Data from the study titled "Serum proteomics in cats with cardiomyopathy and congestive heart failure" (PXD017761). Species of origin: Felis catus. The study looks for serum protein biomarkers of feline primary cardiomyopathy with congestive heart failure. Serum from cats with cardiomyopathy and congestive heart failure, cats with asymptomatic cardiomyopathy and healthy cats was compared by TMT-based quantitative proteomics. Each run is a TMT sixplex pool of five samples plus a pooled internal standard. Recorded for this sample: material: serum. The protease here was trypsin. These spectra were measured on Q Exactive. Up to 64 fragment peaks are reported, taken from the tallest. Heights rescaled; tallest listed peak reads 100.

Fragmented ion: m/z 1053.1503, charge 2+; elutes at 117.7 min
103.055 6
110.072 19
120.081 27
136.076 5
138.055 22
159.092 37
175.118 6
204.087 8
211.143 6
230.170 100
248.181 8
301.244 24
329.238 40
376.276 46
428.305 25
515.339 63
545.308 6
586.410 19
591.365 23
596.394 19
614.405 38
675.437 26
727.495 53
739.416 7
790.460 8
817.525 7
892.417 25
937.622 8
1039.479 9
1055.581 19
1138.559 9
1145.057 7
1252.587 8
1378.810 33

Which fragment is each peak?
y(1) +K(+229.16) = 376.28; y(3) +WL = 675.44; y(4) +D = 790.46; y(6) +HQ = 1055.58; y(9) +PIL = 1378.81; b(1) +(+229.16)-V = 329.24; b(2) +V = 428.31; b(3) +S = 515.34; b(4) +V = 614.41; b(5) +L = 727.50; b(7) +PI = 937.62; b(4)-H2O = 596.39; a(1) = 301.24; a(4) = 586.41; internal LP = 211.14; immonium H = 110.07; immonium W = 159.09; whole tag = 230.17

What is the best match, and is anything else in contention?
1. (+229.16)-VVSVLPILHQDWLK(+229.16) | 99%

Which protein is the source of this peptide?
Ig-like domain-containing protein (A0ABI7Y1J8), residues 324 to 337; the same sequence is also encoded elsewhere (other genes: 17).

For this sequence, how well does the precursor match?
That is an error of +2.2 ppm, since the calculated m/z is 1053.1480.